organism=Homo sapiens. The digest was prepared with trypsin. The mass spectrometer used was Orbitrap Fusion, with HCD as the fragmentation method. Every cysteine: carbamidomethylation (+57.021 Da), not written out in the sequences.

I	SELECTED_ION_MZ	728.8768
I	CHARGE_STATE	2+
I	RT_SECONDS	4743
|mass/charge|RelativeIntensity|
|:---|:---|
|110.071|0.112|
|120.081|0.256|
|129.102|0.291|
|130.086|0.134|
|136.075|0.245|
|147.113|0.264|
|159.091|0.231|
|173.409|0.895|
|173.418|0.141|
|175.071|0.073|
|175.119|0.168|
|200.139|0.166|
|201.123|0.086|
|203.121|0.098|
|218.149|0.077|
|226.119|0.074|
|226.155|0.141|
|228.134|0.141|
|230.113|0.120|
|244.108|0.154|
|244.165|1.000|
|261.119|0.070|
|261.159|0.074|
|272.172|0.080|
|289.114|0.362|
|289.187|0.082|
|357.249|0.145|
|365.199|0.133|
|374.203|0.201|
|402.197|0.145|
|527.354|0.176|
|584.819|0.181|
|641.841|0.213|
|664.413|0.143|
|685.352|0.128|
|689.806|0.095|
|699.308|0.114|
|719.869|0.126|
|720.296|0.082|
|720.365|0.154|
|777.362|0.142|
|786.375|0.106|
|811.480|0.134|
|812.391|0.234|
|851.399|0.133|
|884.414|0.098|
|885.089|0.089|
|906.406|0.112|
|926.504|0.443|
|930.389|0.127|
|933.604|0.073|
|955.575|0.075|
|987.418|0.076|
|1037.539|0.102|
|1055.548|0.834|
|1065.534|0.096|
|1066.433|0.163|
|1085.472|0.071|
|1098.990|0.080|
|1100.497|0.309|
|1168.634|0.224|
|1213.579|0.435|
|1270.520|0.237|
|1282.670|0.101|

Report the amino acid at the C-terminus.
Lysine, written K.

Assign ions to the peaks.
147.11,y1+ +K
244.17,y2+ +P
357.25,y3+ +L
527.35,y5+ +GL
664.41,y6+ +H
811.48,y7+ +F
926.50,y8+ +D
1055.55,y9+ +E
1168.63,y10+ +I
584.82,y10++
1282.67,y11+ +N
641.84,y11++
685.35,y12++ +S
175.07,b2+ +SS
289.11,b3+ +N
402.20,b4+ +I
930.39,b8+
987.42,b9+ +G
1100.50,b10+ +L
1213.58,b11+ +L
129.10,y1-H2O+
130.09,y1-NH3+
226.16,y2-H2O+
1037.54,y9-H2O+
261.12,a3+
374.20,a4+
719.87,precursor-H2O++
720.37,precursor-NH3++
200.14,int NI-CO
228.13,int NI
110.07,Imm-H
120.08,Imm-F

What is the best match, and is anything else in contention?
SSNIEDFHGLLPK [99%]

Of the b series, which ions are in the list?
b2, b3, b4, b8, b9, b10 and b11.

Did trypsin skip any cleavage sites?
There are none.